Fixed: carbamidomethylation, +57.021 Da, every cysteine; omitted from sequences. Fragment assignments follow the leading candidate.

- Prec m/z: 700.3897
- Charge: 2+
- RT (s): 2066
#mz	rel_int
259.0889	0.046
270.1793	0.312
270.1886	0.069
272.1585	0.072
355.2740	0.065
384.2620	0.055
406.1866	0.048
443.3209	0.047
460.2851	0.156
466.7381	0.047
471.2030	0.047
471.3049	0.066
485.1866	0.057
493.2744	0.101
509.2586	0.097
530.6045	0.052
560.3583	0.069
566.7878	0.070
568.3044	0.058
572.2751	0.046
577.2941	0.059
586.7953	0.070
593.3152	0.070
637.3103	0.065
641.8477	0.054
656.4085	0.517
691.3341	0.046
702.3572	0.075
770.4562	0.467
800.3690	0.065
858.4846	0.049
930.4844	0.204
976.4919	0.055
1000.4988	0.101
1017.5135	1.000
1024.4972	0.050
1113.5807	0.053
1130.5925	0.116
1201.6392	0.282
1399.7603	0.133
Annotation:
1017.5135 y9
656.4085 y6
770.4562 y7
270.1793 b3
1201.6392 y11
930.4844 y8
460.2851 y4
1130.5925 y10
1000.4988 y9-NH3
509.2586 y9^2
272.1585 AIS internal
641.8477 y12-H2O^2
1113.5807 y10-NH3
1024.4972 b10-NH3
471.2030 CNPV internal
Candidate: VVAISCNPVTLAR - 99%
PTMs: only the fixed ones
Elemental formula: C60H106N18O18S
Calculated monoisotopic mass: 1398.7653 Da
Bond coverage: 7 of 12
Source protein: RNA methyltransferase hypothetical, TrmA family (BruAb1_0460, Q57ES9)
Residues: 365-377
Species: Brucella abortus
Measured neutral mass: 1398.765 Da

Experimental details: Species of origin: Brucella abortus. Sample details: material: cell lysate; extract: Strep-tag affinity pull-down of MpcA (MagStrep XT beads). Protease: trypsin. MS used: timsTOF Pro.